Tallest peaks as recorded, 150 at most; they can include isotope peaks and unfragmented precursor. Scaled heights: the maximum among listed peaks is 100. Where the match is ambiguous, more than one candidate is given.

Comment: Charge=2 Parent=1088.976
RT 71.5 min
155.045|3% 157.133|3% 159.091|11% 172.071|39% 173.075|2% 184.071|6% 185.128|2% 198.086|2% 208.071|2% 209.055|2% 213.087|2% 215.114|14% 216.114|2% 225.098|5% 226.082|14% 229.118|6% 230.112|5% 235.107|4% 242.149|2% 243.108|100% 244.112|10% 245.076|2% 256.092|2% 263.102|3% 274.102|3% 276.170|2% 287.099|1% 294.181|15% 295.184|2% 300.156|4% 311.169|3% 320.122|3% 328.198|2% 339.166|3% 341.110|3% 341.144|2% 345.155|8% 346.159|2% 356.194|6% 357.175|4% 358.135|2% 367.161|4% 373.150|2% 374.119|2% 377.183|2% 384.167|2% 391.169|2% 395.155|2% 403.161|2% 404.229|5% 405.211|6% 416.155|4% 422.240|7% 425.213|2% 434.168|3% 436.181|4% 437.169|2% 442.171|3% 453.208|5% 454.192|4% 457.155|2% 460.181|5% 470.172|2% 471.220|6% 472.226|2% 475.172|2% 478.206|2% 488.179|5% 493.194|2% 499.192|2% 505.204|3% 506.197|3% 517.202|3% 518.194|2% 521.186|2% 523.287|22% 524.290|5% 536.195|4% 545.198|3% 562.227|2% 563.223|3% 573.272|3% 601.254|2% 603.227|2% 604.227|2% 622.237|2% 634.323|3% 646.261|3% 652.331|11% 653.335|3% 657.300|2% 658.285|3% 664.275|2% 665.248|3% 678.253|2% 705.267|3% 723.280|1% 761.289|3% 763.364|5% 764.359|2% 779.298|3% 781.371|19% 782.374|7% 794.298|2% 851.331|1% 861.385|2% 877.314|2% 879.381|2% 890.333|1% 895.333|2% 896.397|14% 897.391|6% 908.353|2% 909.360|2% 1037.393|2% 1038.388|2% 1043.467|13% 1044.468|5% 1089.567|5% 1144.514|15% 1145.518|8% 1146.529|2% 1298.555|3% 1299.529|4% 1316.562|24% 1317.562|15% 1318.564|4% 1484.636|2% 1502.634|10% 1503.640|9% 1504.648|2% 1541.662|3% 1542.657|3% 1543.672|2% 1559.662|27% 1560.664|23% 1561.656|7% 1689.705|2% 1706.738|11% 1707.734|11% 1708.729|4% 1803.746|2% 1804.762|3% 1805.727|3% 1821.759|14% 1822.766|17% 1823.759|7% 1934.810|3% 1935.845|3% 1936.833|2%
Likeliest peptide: NGAIDFGWD[+57.0215]TFDEETQFK [90%]
Molecular formula: C98H133N23O34
Theoretical neutral mass: 2175.9385 Da
Bonds covered: 15 of 17
Precursor neutral mass: 2175.937 Da
Peaks accounted for:
b2-NH3: 155.045
internal AI-CO: 157.133
immonium W: 159.091
b2: 172.071
b2 iso1: 173.075
internal AI: 185.128
a3: 215.114
b3-H2O: 225.098
b3-NH3: 226.082
internal ID: 229.118
internal TQ: 230.112
internal DF-CO: 235.107
internal GAI: 242.149
b3: 243.108
b3 iso1: 244.112
internal DE: 245.076
internal D[+57.0215]T-H2O: 256.092
internal DF: 263.102
internal D[+57.0215]T: 274.102
y2-H2O: 276.170
y2: 294.181
y2 iso1: 295.184
internal AID: 300.156
internal DFG: 320.122
a4: 328.198
b4-NH3: 339.166
b4: 356.194
internal GAID: 357.175
internal DEE: 374.119
internal TQF: 377.183
y3-H2O: 404.229
y3-NH3: 405.211
internal GWD[+57.0215]: 416.155
y3: 422.240
internal WD[+57.0215]T-H2O: 442.171
b5-H2O: 453.208
b5-NH3: 454.192
internal WD[+57.0215]T: 460.181
b5: 471.220
b5 iso1: 472.226
internal TFDE: 493.194
internal GWD[+57.0215]T: 517.202
internal FDEE: 521.186
y4: 523.287
y4 iso1: 524.290
internal D[+57.0215]TFD: 536.195
internal FGWD[+57.0215]: 563.223
y5-H2O: 634.323
y5: 652.331
y5 iso1: 653.335
b7-H2O: 657.300
b7-NH3: 658.285
y6-H2O: 763.364
y6: 781.371
y6 iso1: 782.374
b8: 861.385
y7: 896.397
y8: 1043.467
y8 iso1: 1044.468
y9: 1144.514
y9 iso1: 1145.518
y9 iso2: 1146.529
y10-H2O: 1298.555
y10-NH3: 1299.529
y10: 1316.562
y10 iso1: 1317.562
y10 iso2: 1318.564
y11-H2O: 1484.636
y11: 1502.634
y11 iso1: 1503.640
y11 iso2: 1504.648
y12-H2O: 1541.662
y12-H2O iso1: 1542.657
y12-H2O iso2: 1543.672
y12: 1559.662
y12 iso1: 1560.664
y12 iso2: 1561.656
y13-NH3: 1689.705
y13: 1706.738
y13 iso1: 1707.734
y13 iso2: 1708.729
y14-H2O: 1803.746
y14-H2O iso1: 1804.762
y14: 1821.759
y14 iso1: 1822.766
y14 iso2: 1823.759

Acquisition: The sample is from Phaeodactylum tricornutum. The sample: material: cells. Protease used: trypsin. Acquired on Q Exactive Plus.